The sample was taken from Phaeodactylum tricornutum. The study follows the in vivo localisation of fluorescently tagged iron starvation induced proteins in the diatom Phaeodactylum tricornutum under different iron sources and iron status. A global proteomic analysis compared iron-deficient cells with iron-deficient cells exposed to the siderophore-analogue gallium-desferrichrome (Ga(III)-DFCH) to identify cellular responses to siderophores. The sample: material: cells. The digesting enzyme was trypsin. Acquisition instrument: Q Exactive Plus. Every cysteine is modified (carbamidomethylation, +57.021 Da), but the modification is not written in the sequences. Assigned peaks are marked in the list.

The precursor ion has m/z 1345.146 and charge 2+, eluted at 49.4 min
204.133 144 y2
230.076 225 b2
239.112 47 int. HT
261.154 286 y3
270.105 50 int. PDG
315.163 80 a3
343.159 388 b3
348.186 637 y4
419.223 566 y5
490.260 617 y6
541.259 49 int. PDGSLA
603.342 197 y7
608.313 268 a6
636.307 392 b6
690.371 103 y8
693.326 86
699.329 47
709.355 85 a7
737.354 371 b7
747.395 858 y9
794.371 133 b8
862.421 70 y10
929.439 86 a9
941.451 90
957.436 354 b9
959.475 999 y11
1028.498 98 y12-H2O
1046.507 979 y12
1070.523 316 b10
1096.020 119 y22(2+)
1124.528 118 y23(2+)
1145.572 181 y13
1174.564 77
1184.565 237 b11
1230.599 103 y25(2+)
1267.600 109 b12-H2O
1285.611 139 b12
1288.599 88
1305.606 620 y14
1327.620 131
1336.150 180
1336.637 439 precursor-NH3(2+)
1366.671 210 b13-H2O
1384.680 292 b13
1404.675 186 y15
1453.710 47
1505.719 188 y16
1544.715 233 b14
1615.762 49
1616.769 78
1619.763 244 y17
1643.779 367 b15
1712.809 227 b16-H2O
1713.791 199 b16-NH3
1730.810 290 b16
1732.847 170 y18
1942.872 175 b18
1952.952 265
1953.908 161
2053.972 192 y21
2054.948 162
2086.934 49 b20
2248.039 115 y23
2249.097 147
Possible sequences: {"NDLVGHTGYLNTVCVSPDGSLAASGGK": "99%"}
Mods: only the fixed ones
Formula: C113H181N33O41S
Theoretical neutral mass: 2688.2813 Da
Intensity explained: 89%
Bond coverage: 24 of 26
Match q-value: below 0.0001
Protein's organism: Phaeodactylum tricornutum
Order not fixed by the main ion series: N1-D2, G26-K27